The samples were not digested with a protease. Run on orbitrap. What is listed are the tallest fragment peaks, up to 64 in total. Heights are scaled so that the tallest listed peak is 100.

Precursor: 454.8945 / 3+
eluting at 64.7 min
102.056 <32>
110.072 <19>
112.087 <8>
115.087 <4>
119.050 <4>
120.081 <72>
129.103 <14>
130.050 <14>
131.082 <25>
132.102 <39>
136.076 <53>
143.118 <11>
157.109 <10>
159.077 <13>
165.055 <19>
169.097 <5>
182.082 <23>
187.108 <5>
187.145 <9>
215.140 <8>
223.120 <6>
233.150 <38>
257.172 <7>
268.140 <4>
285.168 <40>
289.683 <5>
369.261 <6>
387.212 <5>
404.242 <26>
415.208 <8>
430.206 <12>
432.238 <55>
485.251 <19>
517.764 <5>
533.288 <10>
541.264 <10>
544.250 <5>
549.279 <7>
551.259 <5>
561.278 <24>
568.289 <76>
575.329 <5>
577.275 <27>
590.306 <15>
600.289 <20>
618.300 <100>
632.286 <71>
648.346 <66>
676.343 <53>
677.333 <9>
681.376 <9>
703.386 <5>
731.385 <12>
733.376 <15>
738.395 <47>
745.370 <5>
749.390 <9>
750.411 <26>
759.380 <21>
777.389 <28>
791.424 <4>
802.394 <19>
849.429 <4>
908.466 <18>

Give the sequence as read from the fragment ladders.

The precursor at m/z 454.8945, charge 3+, has a neutral mass of 1361.662 Da.

Starting from water plus a proton (19.018), the y series reads from the C-terminus:
y1 182.082: +163.064 = Y
y3 485.251: +303.169 = tentatively F + R, order unknown
y4 632.286: +147.035 = M(+15.99)
y5 745.370: +113.084 = L/I
y6 802.394: +57.024 = G
Delta (MH+ - last y): 560.27 = residues not identified by this step

b series, N-terminal end first, starting from the mass of a proton (1.007):
b2 285.168: +284.161 = tentatively Q + R, order unknown
b3 432.238: +147.070 = F
b4 561.278: +129.040 = E
b5 618.300: +57.022 = G
b6 731.385: +113.085 = L/I

Reading, N- to C-terminus: {284.161}FEGLM[+15.9949]{303.169}Y (unresolved stretches are given as masses). Leu and Ile weigh the same, so both are written L.

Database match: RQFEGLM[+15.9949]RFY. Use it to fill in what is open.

RQ weighs 284.160, for the gap of 284.161.
RF weighs 303.170, for the gap of 303.169.
Whole peptide: calculated 1361.655 Da, measured 1361.662.

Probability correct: 99%
Peak assignments: {"102.056": "immonium E", "112.087": "immonium R-NH3", "120.081": "immonium F", "136.076": "immonium Y", "182.082": "y1", "257.172": "a2", "268.140": "b2-NH3", "285.168": "b2", "404.242": "a3", "415.208": "b3-NH3", "432.238": "b3", "485.251": "y3", "517.764": "b8++", "544.250": "b4-NH3", "561.278": "b4", "568.289": "y4-CH4SO", "590.306": "a5", "600.289": "b5-H2O", "618.300": "b5", "632.286": "y4", "681.376": "y5-CH4SO", "703.386": "a6", "731.385": "b6", "738.395": "y6-CH4SO", "745.370": "y5", "802.394": "y6"}
Likely also present: SADRFVTL (2+, m/z 454.75): y1 132.102, b2 159.077, y2 233.150, b4 430.206, b5 577.275, b6 676.343, y6 750.411, b7 777.389